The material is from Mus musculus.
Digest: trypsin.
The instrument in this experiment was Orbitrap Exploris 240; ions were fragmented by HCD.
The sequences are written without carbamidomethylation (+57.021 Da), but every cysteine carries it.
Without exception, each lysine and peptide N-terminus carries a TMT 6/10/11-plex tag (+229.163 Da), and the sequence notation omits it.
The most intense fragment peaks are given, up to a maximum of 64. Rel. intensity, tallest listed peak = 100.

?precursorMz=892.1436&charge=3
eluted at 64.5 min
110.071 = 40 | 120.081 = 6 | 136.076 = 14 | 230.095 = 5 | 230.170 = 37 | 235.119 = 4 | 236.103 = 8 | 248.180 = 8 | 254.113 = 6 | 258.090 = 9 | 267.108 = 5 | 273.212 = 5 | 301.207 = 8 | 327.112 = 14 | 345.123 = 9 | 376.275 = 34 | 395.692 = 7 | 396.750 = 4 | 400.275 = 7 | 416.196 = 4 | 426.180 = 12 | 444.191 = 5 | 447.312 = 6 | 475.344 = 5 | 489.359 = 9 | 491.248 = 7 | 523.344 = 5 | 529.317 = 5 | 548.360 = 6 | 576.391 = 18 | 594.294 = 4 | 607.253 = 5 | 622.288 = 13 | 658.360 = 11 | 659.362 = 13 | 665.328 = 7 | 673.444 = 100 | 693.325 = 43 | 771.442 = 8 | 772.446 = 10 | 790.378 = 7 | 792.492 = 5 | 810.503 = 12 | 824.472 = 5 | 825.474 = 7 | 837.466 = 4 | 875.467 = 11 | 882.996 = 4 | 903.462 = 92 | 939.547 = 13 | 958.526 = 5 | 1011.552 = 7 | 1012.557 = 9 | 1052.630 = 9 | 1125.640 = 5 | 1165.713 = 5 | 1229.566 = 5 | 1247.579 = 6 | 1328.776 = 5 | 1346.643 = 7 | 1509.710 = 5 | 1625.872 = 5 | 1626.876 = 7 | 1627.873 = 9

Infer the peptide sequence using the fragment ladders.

Taking the precursor at m/z 892.1436 with its charge of 3+, we get a neutral mass of 2673.409 Da.

y series, reading in from the C-terminus, initial value water plus a proton (19.018):
y1 376.275: +357.257 = K(+229.16)
y2 489.359: +113.084 = L/I
y3 576.391: +87.032 = S
y4 673.444: +97.053 = P
y5 810.503: +137.059 = H
y6 939.547: +129.044 = E
y7 1052.630: +113.083 = L/I
y8 1165.713: +113.083 = L/I
y9 1328.776: +163.063 = Y
Remaining mass between the last y ion and MH+: 1345.64 = an unread stretch

b fragments, read from the N-terminus, starting with one proton (1.007):
b2 491.248: +490.241 = maybe C(+57.02) + T, or M(+15.99) + N, after taking off the terminal +229.16; order not shown
b3 622.288: +131.040 = M
b4 693.325: +71.037 = A
b5 790.378: +97.053 = P
b6 903.462: +113.084 = L/I
b ion 1247.579: +344.117 = an unread stretch
b ion 1346.643: +99.064 = V
b ion 1509.710: +163.067 = Y

Sequence with mass gaps: [gap 490.241]MAPL[gap 344.117]VYLLEHPSLK. L = Leu or Ile.

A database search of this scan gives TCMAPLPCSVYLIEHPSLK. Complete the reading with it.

Gap 490.241 -> [+229.1629]-TC[+57.0215] (490.241)
Gap 344.117 -> PC[+57.0215]S (344.115)
Peptide mass: 2673.410 Da (calculated).

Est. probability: 0.99
Assignments: 110.071 [imm. H]; 136.076 [imm. Y]; 230.095 [int(PC-CO)]; 230.170 [whole tag]; 235.119 [int(HP)]; 258.090 [int(PC)]; 267.108 [int(EH)]; 327.112 [int(PCS-H2O)]; 345.123 [int(PCS)]; 376.275 [y1]; 396.750 [y5-H2O 2+]; 444.191 [int(PCSV)]; 489.359 [y2]; 491.248 [b2]; 576.391 [y3]; 594.294 [a3]; 607.253 [int(PCSVY)]; 622.288 [b3]; 665.328 [a4]; 673.444 [y4]; 693.325 [b4]; 790.378 [b5]; 792.492 [y5-H2O]; 810.503 [y5]; 875.467 [a6]; 903.462 [b6]; 939.547 [y6]; 1052.630 [y7]; 1165.713 [y8]; 1229.566 [b9-H2O]; 1247.579 [b9]; 1328.776 [y9]; 1346.643 [b10]; 1509.710 [b11]
Probable second peptide in the scan: AVEEIWFETAK, 2+, precursor 891.00. Ions: 400.275 [b2]; 447.312 [y2]; 529.317 [b3]; 548.360 [y3]; 658.360 [b4]; 771.442 [b5]; 824.472 [y5]